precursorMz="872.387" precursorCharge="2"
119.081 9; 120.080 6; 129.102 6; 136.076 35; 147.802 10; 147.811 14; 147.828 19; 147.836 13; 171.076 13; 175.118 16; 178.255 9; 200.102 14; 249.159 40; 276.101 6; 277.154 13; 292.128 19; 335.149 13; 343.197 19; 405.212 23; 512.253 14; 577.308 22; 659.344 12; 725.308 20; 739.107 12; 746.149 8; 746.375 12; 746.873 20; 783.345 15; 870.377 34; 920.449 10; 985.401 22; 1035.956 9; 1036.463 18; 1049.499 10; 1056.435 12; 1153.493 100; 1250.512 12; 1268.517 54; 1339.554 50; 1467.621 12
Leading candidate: LYQAS[+27.9949]PADSGEYVC[+57.0215]R (90%)
Mods: formylation on S5 and carbamidomethylation on C14; Elemental formula: C74H110N20O27S; Theoretical neutral mass: 1742.7570 Da; Cleavages seen: 10 of 14; Protein's organism: Homo sapiens; Residues the ladder does not order: L1-Y2, G10-V13
Peak labels:
- imm(Y), 136.076
- y1+, 175.118
- internal QA, 200.102
- a2+, 249.159
- b2+, 277.154
- internal YQ, 292.128
- y2+, 335.149
- b3+, 405.212
- y13-H2O++, 725.308
- y6+, 783.345
- y7+, 870.377
- y8+, 985.401
- y9+, 1056.435
- y10+, 1153.493
- y11-H2O+, 1250.512
- y11+, 1268.517
- y12+, 1339.554
- y13+, 1467.621

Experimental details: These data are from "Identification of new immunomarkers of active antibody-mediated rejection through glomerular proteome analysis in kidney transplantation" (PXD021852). Sample from Homo sapiens. Sample conditions: material: laser-microdissected glomeruli from FFPE kidney allograft biopsy. Enzymatic digestion was performed using trypsin. Measurements were performed with Orbitrap Fusion Lumos as the instrument.